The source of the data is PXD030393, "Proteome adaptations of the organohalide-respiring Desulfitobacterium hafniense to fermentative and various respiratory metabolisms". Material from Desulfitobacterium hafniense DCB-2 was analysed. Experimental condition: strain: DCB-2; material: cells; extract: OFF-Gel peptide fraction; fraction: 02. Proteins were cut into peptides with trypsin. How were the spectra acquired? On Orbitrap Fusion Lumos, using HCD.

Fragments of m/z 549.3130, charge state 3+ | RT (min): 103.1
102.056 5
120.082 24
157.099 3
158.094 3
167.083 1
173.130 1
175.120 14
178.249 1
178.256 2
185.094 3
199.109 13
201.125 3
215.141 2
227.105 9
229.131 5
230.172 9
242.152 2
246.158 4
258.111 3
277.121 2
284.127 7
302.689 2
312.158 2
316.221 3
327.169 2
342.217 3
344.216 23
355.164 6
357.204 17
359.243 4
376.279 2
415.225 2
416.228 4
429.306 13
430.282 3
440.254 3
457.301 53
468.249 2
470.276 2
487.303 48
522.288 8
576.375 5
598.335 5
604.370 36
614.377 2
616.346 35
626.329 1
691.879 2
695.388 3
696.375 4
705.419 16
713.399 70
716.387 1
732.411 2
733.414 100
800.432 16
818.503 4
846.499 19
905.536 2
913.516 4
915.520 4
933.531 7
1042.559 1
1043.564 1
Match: (+229.16)-NIFELSPEGALAR 99%
Modified residues: a TMT 6/10/11-plex tag on the N-terminus
Formula: C71[13C]4H121N18[15N]O22
Theoretical neutral mass: 1644.9038 Da
Share of listed intensity explained: 94%
Bonds covered: 12 of 12
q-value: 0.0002
Species: Desulfitobacterium hafniense
Order taken from the database: none
Ions assigned:
m/z 733.414: b4
m/z 713.399: y7
m/z 457.301: b2
m/z 487.303: y5
m/z 604.370: b3
m/z 616.346: y6
m/z 120.082: imm(F)
m/z 344.216: b1
m/z 846.499: b5
m/z 357.204: y7²⁺
m/z 800.432: y8
m/z 705.419: a4
m/z 175.120: y1
m/z 429.306: a2
m/z 199.109: internal PE-CO
m/z 230.172: whole tag
m/z 227.105: internal PE
m/z 284.127: internal PEG
m/z 933.531: b6
m/z 355.164: internal PEGA
m/z 102.056: imm(E)
m/z 598.335: y6-H2O
m/z 576.375: a3
m/z 229.131: y2-NH3
m/z 913.516: y9
m/z 915.520: b6-H2O
m/z 818.503: a5
m/z 359.243: y3
m/z 246.158: y2
m/z 696.375: y7-NH3
m/z 157.099: internal SP-CO
m/z 185.094: internal SP
m/z 695.388: y7-H2O
m/z 316.221: a1
m/z 430.282: y4
m/z 342.217: y3-NH3
m/z 158.094: y1-NH3
m/z 201.125: internal LS
m/z 258.111: internal EGA
m/z 242.152: internal GAL
m/z 468.249: internal PEGAL
m/z 905.536: a6
m/z 277.121: internal FE
m/z 470.276: y5-NH3
m/z 1043.564: y10+i
m/z 716.387: b4-NH3
m/z 1042.559: y10
m/z 167.083: internal SP-H2O
m/z 173.130: internal LS-CO